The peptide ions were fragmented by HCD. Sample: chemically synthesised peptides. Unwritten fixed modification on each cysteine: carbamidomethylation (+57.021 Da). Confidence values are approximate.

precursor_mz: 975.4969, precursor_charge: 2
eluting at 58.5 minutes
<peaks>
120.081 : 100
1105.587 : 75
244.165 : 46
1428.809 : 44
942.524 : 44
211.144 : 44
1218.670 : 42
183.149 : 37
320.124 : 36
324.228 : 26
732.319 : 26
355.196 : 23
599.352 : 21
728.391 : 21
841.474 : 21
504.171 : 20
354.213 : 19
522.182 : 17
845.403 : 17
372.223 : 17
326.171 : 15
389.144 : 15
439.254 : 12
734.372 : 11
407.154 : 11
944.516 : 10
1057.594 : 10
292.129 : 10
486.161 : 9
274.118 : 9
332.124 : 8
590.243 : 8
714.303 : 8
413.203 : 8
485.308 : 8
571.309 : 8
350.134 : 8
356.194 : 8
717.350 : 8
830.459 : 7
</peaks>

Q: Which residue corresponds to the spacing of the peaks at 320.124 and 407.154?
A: A difference of 87.030 is observed; it matches serine (S), residue mass 87.032.

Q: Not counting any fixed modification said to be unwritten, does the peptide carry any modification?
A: Nope.

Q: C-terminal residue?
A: Residue: lysine (K).

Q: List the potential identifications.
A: DGFSDPIIYTLENIQPK (confidence 99%)

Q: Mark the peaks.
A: {"F immonium": 120.081, "y9": 1105.587, "y2": 244.165, "y12": 1428.809, "y8": 942.524, "internal PI": 211.144, "y10": 1218.670, "internal PI-CO": 183.149, "b3": 320.124, "internal PII": 324.228, "b7": 732.319, "y3-NH3": 355.196, "y5": 599.352, "y6": 728.391, "y7": 841.474, "b5-H2O": 504.171, "y3-H2O": 354.213, "b5": 522.182, "b8": 845.403, "y3": 372.223, "internal DPI": 326.171, "b4-H2O": 389.144, "internal DPII": 439.254, "b4": 407.154, "a3": 292.129, "internal FSD-H2O": 332.124, "b7-H2O": 714.303, "internal SDPI": 413.203, "y4": 485.308, "internal FSD": 350.134, "internal NIQ": 356.194}